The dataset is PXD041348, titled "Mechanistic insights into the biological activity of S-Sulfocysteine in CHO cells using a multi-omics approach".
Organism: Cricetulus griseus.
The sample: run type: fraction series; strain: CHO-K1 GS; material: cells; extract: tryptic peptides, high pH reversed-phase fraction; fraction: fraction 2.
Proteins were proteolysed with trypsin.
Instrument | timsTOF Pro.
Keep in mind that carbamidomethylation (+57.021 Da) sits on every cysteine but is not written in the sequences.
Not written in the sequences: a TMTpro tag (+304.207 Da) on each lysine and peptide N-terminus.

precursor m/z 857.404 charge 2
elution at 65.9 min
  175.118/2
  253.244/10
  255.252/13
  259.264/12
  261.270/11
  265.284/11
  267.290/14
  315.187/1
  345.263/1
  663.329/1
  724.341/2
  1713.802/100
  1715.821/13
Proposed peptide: CVCPTECVASAR, highly likely, 90%
Cleavages seen: 3 of 11; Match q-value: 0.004; Neutral mass: 1712.793 Da; Stretches of unproven order: C1-C3, P4-E6, C7-A11
Fragment annotation: 175.118 = y1, 663.329 = y6, 724.341 = b3, 1713.802 = precursor